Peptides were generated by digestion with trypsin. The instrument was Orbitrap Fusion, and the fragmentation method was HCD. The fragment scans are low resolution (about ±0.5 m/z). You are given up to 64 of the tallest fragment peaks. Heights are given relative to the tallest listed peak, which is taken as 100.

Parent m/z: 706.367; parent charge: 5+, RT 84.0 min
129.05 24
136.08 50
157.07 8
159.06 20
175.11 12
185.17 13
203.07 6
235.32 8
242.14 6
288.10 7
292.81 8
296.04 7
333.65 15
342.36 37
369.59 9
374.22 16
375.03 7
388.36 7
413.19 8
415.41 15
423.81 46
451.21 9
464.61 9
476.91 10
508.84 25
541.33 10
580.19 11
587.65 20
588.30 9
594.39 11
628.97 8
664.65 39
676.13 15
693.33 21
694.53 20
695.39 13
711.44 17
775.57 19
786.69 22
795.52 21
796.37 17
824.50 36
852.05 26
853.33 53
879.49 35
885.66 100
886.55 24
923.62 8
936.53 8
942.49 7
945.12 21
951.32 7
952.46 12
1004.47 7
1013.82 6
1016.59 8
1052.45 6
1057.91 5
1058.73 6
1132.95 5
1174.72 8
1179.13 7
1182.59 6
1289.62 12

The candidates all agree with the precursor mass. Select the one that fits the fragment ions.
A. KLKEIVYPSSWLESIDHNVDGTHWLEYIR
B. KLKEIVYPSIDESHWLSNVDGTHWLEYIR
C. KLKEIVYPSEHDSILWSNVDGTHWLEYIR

It is B, KLKEIVYPSIDESHWLSNVDGTHWLEYIR. How many b and y ions match? 24 for A, 26 for B and 24 for C.

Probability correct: 99%
Identified fragments:
- 885.66: y_22(3+)
- 853.33: y_21(3+)
- 136.08: immonium Y
- 342.36: a_3
- 824.50: y_20(3+)
- 879.49: y_6
- 852.05: y_14(2+)
- 508.84: y_7(2+)
- 786.69: y_19(3+)
- 945.12: y_15(2+)
- 795.52: y_13(2+)
- 693.33: y_5
- 159.06: immonium W
- 711.44: b_6
- 676.13: y_16(3+) or b_17(3+)
- 1289.62: y_10
- 175.11: y_1
- 594.39: b_5-H2O
- 580.19: y_4
- 451.21: y_3
- 157.07: y_1-H2O
- 1174.72: y_9
- 1016.59: y_7
- 1179.13: y_19(2+)
- 288.10: y_2
- 242.14: b_2
- 1058.73: b_9